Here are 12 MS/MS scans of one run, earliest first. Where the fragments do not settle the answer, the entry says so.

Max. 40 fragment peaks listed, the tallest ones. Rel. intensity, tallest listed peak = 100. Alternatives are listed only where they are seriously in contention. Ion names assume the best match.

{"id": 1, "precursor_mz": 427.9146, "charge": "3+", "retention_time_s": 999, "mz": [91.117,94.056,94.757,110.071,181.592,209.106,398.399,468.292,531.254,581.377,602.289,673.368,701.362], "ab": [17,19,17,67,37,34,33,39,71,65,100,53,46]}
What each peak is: 110.071 H immonium, 468.292 y4, 531.254 b5, 581.377 y5, 602.289 b6, 701.362 b7
Proposed peptide: RSGTEAVLIAHK
Certainty: 90%
Elemental formula: C55H96N18O17; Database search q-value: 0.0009; Observed mass: 1280.722 Da

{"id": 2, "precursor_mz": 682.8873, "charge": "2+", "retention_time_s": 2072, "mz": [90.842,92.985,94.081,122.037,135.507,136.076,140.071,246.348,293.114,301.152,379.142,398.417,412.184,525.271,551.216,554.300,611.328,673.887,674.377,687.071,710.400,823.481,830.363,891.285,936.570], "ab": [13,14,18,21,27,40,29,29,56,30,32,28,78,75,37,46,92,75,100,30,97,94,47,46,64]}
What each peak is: 301.152 b3, 412.184 b4-NH3, 525.271 b5-NH3, 554.300 y5, 611.328 y6, 673.887 precursor-H2O 2+, 674.377 precursor-NH3 2+, 710.400 y7, 823.481 y8, 936.570 y9
Proposed peptide: QTAQLIVGHVGNK
Certainty: 99%
Elemental formula: C59H101N19O18; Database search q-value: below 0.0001; Observed mass: 1363.760 Da

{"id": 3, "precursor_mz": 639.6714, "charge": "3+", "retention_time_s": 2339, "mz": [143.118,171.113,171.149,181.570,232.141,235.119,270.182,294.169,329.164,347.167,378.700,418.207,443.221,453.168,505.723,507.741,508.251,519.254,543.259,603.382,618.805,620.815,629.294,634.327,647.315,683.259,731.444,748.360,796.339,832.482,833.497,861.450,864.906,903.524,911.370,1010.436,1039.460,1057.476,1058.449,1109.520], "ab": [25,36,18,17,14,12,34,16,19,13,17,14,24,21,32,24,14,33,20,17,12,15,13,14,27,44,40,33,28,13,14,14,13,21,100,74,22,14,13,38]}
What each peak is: 294.169 b2, 329.164 b5 2+, 378.700 b6 2+, 443.221 b7 2+, 507.741 b8 2+, 543.259 b9 2+, 603.382 y5, 731.444 y7, 832.482 y8, 903.524 y9
Proposed peptide: HRPHEVEEATGALTLTR
Certainty: 99%
Elemental formula: C81H133N27O27; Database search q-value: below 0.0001; Observed mass: 1915.992 Da
Another precursor seems to contribute: ATQQQHDFTLTQTADGR/3 at m/z 639.97, with 232.141 y2, 347.167 y3, 418.207 y4, 519.254 y5, 748.360 y7, 1057.476 b9

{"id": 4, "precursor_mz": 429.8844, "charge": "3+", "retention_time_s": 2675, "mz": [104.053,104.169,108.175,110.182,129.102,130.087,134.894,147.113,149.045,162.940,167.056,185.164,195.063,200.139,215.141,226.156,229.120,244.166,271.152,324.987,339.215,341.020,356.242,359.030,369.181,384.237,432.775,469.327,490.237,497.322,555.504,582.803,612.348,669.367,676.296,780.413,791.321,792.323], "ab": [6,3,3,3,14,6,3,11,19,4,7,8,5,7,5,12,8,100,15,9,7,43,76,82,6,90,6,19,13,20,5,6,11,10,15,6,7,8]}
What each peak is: 104.053 M immonium, 129.102 y1-H2O, 130.087 y1-NH3, 147.113 y1, 226.156 y2-H2O, 229.120 int LD, 244.166 y2, 271.152 b3, 356.242 a4, 384.237 b4, 469.327 a5, 490.237 y4, 497.322 b5, 612.348 b6, 669.367 b7, 676.296 y6, 791.321 y7
Proposed peptide: RGGILDGEMDPK
Certainty: 99%
Elemental formula: C53H90N16O19S; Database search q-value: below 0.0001; Observed mass: 1286.631 Da

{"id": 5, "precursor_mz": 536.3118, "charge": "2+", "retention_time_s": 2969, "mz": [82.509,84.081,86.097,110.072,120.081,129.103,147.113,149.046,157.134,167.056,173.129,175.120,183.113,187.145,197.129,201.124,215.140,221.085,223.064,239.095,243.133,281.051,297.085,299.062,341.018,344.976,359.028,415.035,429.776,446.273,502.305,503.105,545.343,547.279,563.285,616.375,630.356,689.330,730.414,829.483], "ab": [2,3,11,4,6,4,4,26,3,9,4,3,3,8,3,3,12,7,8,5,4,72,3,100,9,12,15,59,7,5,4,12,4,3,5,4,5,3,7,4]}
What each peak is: 86.097 L/I immonium, 175.120 y1, 215.140 a2, 243.133 b2, 446.273 y4, 545.343 y5, 616.375 y6, 730.414 y7, 829.483 y8
Proposed peptide: ELVNAVATVR
Certainty: 90%
Elemental formula: C46H82N14O15; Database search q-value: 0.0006; Observed mass: 1070.609 Da

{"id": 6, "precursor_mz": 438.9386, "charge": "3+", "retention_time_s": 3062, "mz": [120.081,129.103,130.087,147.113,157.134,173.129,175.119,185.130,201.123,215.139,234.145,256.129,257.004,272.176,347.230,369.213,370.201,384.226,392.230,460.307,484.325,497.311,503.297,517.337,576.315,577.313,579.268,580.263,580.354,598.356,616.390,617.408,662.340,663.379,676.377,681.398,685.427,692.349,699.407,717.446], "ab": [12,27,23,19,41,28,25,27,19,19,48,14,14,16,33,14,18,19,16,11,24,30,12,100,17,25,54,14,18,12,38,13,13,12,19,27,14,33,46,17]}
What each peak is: 129.103 y1-H2O, 130.087 y1-NH3, 147.113 y1, 173.129 int TV-CO, 201.123 int TV, 215.139 int TI, 234.145 y2, 256.129 int PGT, 347.230 y3, 369.213 int PGTI, 384.226 b4, 497.311 b5, 517.337 y5, 580.354 b6-H2O, 598.356 b6, 681.398 b7-H2O, 699.407 b7
Proposed peptide: KPGTITTVGLLSK
Certainty: 99%
Elemental formula: C59H107N15O18; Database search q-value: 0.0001; Observed mass: 1313.794 Da

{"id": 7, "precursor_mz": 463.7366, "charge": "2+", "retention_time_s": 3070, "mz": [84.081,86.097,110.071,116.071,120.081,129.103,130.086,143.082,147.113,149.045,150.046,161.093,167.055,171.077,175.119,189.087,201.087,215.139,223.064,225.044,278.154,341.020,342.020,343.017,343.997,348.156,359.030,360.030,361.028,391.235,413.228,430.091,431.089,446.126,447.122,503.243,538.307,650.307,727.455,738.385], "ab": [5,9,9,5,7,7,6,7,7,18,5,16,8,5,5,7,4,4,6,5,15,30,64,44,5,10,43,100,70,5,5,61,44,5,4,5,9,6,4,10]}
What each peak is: 84.081 K-NH3 immonium, 86.097 L/I immonium, 120.081 F immonium, 129.103 y1-H2O, 130.086 y1-NH3, 147.113 y1, 161.093 a2, 171.077 b2-H2O, 189.087 b2, 278.154 y2, 391.235 y3, 538.307 y4, 738.385 y6
Proposed peptide: TSAEFLMK
Certainty: 90%
Elemental formula: C41H67N9O13S; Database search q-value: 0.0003; Observed mass: 925.459 Da

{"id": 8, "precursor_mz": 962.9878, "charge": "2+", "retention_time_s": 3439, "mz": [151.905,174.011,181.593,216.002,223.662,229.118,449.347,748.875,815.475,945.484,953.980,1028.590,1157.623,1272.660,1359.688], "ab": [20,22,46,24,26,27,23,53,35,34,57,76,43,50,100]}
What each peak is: 229.118 b2, 748.875 y15 2+, 815.475 y8, 953.980 precursor-H2O 2+, 1028.590 y11, 1157.623 y12, 1272.660 y13, 1359.688 y14
Proposed peptide: EVVTHSDEGGVASLGLAQR
Certainty: 90%
Elemental formula: C80H133N25O30; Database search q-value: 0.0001; Observed mass: 1923.961 Da

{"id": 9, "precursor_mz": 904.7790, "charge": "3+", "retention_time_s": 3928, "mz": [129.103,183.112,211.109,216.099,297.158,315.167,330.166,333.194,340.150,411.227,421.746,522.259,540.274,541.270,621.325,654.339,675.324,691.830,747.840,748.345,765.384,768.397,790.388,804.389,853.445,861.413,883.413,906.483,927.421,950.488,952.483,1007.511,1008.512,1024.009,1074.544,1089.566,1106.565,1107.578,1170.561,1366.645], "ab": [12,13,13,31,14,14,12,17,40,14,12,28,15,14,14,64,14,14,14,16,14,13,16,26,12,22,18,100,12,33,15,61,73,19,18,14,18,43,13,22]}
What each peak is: 129.103 y1-H2O, 183.112 a2, 211.109 b2, 297.158 int PAQ, 330.166 int EVT, 333.194 y2, 340.150 b3, 522.259 b5-H2O, 540.274 b5, 621.325 b6-H2O, 654.339 y5, 853.445 y7, 950.488 y8, 1007.511 y9, 1008.512 y9 isotope
Proposed peptide: (pyro)-QVEVTVHKGDEC(cam)QLVGPAQPSHWK
Certainty: 90%
Elemental formula: C119H182N34O37S; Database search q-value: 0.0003; Observed mass: 2711.315 Da

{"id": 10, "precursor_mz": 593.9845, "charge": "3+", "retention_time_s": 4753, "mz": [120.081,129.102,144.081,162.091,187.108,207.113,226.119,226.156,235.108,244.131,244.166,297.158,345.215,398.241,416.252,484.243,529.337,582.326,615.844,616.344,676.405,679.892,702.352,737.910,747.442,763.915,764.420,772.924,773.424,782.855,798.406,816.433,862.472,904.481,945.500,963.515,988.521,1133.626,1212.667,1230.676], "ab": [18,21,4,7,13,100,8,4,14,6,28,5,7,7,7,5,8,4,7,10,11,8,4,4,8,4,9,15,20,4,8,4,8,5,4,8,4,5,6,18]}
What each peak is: 129.102 y1-H2O, 207.113 a2, 235.108 b2, 529.337 y5, 737.910 y12 2+, 764.420 y13-H2O 2+, 773.424 y13 2+
Proposed peptide: YAAYQQLQRETIPAK
Certainty: 50%
Alternative assignments: YAAYQQLQRETIAPK, probability 10%
Two adjacent residues could be the other way round.
Observed mass: 1778.932 Da

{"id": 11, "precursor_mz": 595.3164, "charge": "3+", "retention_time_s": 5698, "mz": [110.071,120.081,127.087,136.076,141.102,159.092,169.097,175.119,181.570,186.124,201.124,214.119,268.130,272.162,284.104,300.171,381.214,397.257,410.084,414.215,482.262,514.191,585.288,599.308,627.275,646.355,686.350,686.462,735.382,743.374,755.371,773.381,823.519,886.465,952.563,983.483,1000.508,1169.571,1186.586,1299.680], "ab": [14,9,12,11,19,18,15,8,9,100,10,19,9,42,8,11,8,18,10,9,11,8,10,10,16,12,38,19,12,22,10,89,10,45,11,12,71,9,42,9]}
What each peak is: 110.071 H immonium, 159.092 W immonium, 186.124 a2, 201.124 int VT, 214.119 b2, 272.162 int TGI, 300.171 int LW, 397.257 y3, 414.215 int LWN, 585.288 y10-NH3 2+, 686.350 y6, 755.371 y7-H2O, 773.381 y7, 886.465 y8, 983.483 y9-NH3, 1000.508 y9, 1169.571 y10-NH3, 1186.586 y10, 1299.680 y11
Proposed peptide: NVTGILWNLSSSDHLK
Certainty: 99%
Elemental formula: C79H126N22O25; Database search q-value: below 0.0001; Observed mass: 1782.927 Da

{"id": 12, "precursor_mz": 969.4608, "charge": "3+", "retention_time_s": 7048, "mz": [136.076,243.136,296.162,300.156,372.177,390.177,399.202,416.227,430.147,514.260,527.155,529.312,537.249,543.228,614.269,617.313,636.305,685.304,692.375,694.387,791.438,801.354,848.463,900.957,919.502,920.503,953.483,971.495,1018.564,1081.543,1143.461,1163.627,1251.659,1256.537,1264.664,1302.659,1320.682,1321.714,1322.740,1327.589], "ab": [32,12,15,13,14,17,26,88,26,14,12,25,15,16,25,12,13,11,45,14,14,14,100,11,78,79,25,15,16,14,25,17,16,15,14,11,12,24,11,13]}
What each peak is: 136.076 Y immonium, 243.136 int LE, 296.162 b3-H2O, 399.202 y4-NH3, 416.227 y4, 514.260 b5, 529.312 y5, 692.375 y6, 791.438 y7, 801.354 b8, 848.463 y8, 919.502 y9, 920.503 y9 isotope, 1018.564 y10, 1302.659 y14-H2O, 1320.682 y14
Proposed peptide: EALEAESAWC(cam)YLYGTGSVAGVYLPGSR
Certainty: 90%
Elemental formula: C130H192N32O42S; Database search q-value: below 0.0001; Observed mass: 2905.361 Da

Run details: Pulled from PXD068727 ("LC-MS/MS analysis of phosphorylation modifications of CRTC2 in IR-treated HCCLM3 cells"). Sample from Homo sapiens. Sample conditions: strain: HCCLM3; material: cells; treatment: ionizing irradiation; extract: CRTC2 pull-down, tryptic digest. Enzyme: trypsin. Fragment spectra were generated by HCD and measured on Orbitrap Eclipse.